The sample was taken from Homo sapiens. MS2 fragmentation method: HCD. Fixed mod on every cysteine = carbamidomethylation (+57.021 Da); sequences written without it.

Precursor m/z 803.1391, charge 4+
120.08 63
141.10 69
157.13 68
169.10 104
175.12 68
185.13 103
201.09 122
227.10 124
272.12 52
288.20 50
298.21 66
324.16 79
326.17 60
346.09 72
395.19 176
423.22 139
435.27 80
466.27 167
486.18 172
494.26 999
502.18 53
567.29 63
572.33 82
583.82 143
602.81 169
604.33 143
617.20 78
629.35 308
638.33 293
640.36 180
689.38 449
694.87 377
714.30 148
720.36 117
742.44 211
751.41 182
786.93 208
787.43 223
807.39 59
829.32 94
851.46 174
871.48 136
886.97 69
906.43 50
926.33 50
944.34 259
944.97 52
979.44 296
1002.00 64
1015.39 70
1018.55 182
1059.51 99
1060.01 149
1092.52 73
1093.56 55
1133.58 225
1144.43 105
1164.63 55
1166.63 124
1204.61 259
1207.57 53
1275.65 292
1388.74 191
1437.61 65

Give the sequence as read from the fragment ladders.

Precursor m/z 803.1391, charge 4+, neutral mass 3208.527 Da.

y ladder (C-terminus first), start = water + proton (19.018):
y1 175.12: +156.10 = R
y2 288.20: +113.08 = L/I
y3 435.27: +147.07 = F
y4 572.33: +137.06 = H
y5 629.35: +57.02 = G
y6 742.44: +113.09 = L/I
y7 871.48: +129.04 = E
y8 1018.55: +147.07 = F
y9 1133.58: +115.03 = D
y10 1204.61: +71.03 = A
y11 1275.65: +71.04 = A
y12 1388.74: +113.09 = L/I
Delta mass, final y ion to intact peptide (MH+): 1820.79 = an unread stretch

The b ladder begins at 1.007 (a proton) and is read from the N-terminus:
b2 169.10: +168.09 = a gap that could be A + P
b4 395.19: +226.09 = a gap that could be E + P
b5 494.26: +99.07 = V
b7 720.36: +226.10 = a gap that could be E + P
b8 807.39: +87.03 = S
b10 979.44: +172.05 = a gap that could be D + G
b11 1092.52: +113.08 = L/I
b 1437.61: +345.09 = an unread stretch

Across the two ladders, b 1437.61 to the complement of y 1388.74: 384.19 = an unread stretch

These steps get as far as <168.09><226.09>V<226.10>S<172.05>L<345.09><384.19>LAADFELGHFLR, leaving the gaps open. Mass does not tell L from I, so L stands for either.

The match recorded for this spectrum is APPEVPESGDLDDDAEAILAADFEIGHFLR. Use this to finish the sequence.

Gap 168.09 -> AP (168.090)
Gap 226.09 -> PE (226.095)
Gap 226.10 -> PE (226.095)
Gap 172.05 -> GD (172.048)
Gap 345.09 -> DDD (345.081)
Gap 384.19 -> AEAI (384.201)
Calculated mass 3208.520 Da; observed 3208.527 Da.

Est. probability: 99%
Fragment annotation: [(175.12, "y1"), (288.20, "y2"), (435.27, "y3"), (572.33, "y4"), (629.35, "y5"), (742.44, "y6"), (871.48, "y7"), (1018.55, "y8"), (1133.58, "y9"), (567.29, "y9^2"), (1204.61, "y10"), (602.81, "y10^2"), (1275.65, "y11"), (638.33, "y11^2"), (1388.74, "y12"), (694.87, "y12^2"), (751.41, "y13^2"), (786.93, "y14^2"), (851.46, "y15^2"), (886.97, "y16^2"), (1002.00, "y18^2"), (1059.51, "y19^2"), (169.10, "b2"), (395.19, "b4"), (494.26, "b5"), (720.36, "b7"), (807.39, "b8"), (979.44, "b10"), (1092.52, "b11"), (1437.61, "b14"), (141.10, "a2"), (466.27, "a5"), (157.13, "internal AI-CO"), (185.13, "internal AI"), (201.09, "internal AE"), (227.10, "internal PE"), (272.12, "internal AEA"), (298.21, "internal AIL"), (324.16, "internal PPE"), (326.17, "internal PEV"), (346.09, "internal DDD"), (423.22, "internal PPEV"), (486.18, "internal PESGD"), (120.08, "Imm-F"), (787.43, "y14^2+i"), (1060.01, "y19^2+i")]